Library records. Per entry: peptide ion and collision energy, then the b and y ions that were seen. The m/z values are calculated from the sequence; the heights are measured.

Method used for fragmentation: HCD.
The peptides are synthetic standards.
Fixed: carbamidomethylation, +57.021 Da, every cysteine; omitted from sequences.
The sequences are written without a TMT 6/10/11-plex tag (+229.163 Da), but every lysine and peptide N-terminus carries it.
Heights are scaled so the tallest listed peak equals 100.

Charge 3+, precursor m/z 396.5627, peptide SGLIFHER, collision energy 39
(175.119,41) y1
(221.114,25) y3++
(294.648,4) y4++
(304.162,24) y2
(317.202,14) b1
(374.224,100) b2
(441.220,37) y3
(487.308,89) b3
(588.289,29) y4
(600.392,11) b4
(701.373,3) y5

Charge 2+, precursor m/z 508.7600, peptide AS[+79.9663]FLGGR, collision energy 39
(175.119,100) y1
(232.140,16) y2
(289.162,46) y3
(301.207,54) b1
(402.246,26) y4
(468.206,9) b2
(549.314,40) y5
(615.274,6) b3
(728.358,7) b4
(785.380,2) b5

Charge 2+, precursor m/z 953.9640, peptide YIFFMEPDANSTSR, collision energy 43
(175.119,25) y1
(262.151,8) y2
(363.199,6) y3
(393.234,100) b1
(450.231,7) y4
(506.318,40) b2
(564.274,3) y5
(635.311,51) y6
(653.386,30) b3
(750.338,1) y7
(800.454,19) b4
(847.390,16) y8
(931.495,6) b5
(976.433,1) y9
(1060.537,4) b6
(1107.474,2) y10
(1254.542,2) y11
(1401.610,2) y12

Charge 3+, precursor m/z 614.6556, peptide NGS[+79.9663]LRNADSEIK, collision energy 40
(344.213,22) b1
(376.276,100) y1
(401.235,14) b2
(446.253,9) y6++
(489.360,59) y2
(503.274,5) y7++
(569.266,3) b8++
(581.325,26) y8++
(618.402,18) y3
(637.867,28) y9++
(705.434,76) y4
(820.461,22) y5
(891.498,9) y6
(1005.541,13) y7